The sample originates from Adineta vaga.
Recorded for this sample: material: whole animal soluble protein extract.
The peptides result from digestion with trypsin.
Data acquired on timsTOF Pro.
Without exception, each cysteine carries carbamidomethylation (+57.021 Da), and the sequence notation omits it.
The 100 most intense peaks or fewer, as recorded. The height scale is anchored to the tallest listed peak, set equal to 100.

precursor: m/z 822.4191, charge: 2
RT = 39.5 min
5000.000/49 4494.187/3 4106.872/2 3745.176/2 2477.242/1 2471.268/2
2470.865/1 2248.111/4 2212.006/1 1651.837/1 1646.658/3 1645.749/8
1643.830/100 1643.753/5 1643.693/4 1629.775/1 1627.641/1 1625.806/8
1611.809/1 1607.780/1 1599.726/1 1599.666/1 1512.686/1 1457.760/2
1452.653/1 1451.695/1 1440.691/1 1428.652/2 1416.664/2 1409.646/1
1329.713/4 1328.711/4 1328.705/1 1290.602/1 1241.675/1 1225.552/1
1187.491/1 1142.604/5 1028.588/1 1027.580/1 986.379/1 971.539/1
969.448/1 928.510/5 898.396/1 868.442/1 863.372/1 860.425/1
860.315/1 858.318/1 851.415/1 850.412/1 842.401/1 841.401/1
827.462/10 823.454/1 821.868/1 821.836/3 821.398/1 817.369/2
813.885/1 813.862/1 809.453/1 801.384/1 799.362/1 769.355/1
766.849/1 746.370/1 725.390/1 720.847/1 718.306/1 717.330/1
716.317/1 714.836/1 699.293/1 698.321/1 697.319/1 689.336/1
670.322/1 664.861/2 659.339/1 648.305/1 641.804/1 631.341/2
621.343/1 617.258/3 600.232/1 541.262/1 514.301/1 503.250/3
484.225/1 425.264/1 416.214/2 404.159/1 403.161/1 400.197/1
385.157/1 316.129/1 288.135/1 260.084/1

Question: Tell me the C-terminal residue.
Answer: Lysine, written K.

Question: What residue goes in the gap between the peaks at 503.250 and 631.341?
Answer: Spacing 128.091 -> lysine (K), residue mass 128.095.

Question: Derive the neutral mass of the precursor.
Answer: 1642.824 Da = 2 × (m/z − 1.00728).

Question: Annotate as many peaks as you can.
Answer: 416.214 is y(4); 503.250 is y(5) +S; 631.341 is y(6) +K; 827.462 is y(8) +PV; 928.510 is y(9) +T; 1027.580 is y(10) +V; 514.301 is y(10)^2+; 1142.604 is y(11) +D; 1241.675 is y(12) +V; 621.343 is y(12)^2+; 1328.711 is y(13) +S; 664.861 is y(13)^2+; 1457.760 is y(14) +E; 316.129 is b(2) +WE; 403.161 is b(3) +S; 617.258 is b(5) +VD; 716.317 is b(6) +V; 817.369 is b(7) +T; 1440.691 is b(13); 720.847 is b(13)^2+; 809.453 is y(8)-H2O; 385.157 is b(3)-H2O; 484.225 is b(4)-H2O; 799.362 is b(7)-H2O; 288.135 is a(2); 1643.830 is precursor; 1028.588 is y(10) 13C; 1329.713 is y(13) 13C

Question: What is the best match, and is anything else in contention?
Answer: WESVDVTPVKSPDGK 99%

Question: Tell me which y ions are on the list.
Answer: y4, y5, y6, y8, y9, y10, y11, y12, y13 and y14.

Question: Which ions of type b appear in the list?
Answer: b2, b3, b5, b6, b7 and b13.